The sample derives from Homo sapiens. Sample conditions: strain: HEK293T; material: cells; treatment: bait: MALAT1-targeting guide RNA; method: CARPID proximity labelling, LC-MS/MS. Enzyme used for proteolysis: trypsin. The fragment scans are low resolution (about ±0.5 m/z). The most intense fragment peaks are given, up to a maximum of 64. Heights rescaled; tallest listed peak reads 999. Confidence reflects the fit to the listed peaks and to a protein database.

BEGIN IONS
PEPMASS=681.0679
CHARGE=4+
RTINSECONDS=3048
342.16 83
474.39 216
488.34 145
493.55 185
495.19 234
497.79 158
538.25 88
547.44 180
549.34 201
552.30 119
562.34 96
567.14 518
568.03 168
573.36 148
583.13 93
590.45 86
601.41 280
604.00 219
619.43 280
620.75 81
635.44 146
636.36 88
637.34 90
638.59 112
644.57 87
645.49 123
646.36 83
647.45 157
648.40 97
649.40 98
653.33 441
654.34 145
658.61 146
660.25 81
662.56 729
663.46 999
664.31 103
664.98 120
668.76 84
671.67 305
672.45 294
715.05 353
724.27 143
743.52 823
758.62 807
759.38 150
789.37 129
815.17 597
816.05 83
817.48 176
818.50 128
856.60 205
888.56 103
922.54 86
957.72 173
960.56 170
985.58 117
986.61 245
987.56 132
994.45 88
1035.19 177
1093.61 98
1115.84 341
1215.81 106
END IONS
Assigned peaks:
649.40 → y5
960.56 → y8 +PDV
562.34 → y9(2+) +Y
715.05 → y12(2+) +AAM[+31.9898]
758.62 → y13(2+) +S
815.17 → y14(2+) +L
986.61 → y17(2+) +EDV
1035.19 → y18(2+) +P
724.27 → y19(3+) +T
552.30 → b5
653.33 → b6 +T
994.45 → b9 +PED
497.79 → b9(2+)
1093.61 → b10 +V
547.44 → b10(2+)
604.00 → b11(2+) +L
647.45 → b12(2+) +S
654.34 → b6 isotope
Rank 1: HGEEVTPEDVLSAAM[+31.9898]YPDVFAHFK (0.40)
Observed mass: 2720.242 Da